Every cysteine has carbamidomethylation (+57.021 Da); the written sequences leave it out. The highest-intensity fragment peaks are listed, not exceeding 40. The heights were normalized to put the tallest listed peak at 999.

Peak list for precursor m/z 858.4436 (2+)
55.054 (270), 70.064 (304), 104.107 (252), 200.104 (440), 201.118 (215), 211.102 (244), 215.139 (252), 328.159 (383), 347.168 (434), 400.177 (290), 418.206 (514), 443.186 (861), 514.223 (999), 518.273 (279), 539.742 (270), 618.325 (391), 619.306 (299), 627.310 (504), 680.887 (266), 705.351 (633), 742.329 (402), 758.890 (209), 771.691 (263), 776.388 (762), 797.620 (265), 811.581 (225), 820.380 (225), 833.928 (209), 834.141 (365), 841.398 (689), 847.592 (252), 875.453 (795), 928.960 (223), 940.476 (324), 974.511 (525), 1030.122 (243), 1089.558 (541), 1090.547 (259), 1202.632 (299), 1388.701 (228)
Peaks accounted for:
347.168: y(3)
418.206: y(4)
618.325: y(6)
705.351: y(7)
776.388: y(8)
875.453: y(9)
974.511: y(10)
1089.558: y(11)
1202.632: y(12)
1388.701: y(14)
758.890: y(15)++
200.104: b(2)
328.159: b(3)
443.186: b(4)
514.223: b(5)
627.310: b(6)
742.329: b(7)
841.398: b(8)
940.476: b(9)
First choice: (carb)-GVQDALDVVASTVADGR
How sure: high, 90%
PTMs: carbamylation on the N-terminus
Molecular formula: C70H118N22O28
Calculated mass: 1714.8486 Da
Precursor mass error: +14.0 ppm
Explained intensity: 64%
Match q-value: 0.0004
Observed mass: 1714.873 Da
Order taken from the database: G1-V2, T12-V13, D15-R17

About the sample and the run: organism=Haloferax mediterranei ATCC 33500. Experimental condition: strain: R-4 (ATCC 33500); material: membrane fraction (detergent micelles); genotype: wild type; treatment: anaerobic with 50 mM nitrate (denitrifying); time: 6 days anaerobic incubation; medium: 20% salt water with 0.5% yeast extract; extract: Triton X-100 solubilised membrane proteins; method: reversed-phase peptide LC, positive ESI QTOF, Auto MS/MS. Proteins were proteolysed with trypsin. Fragmentation method: CID.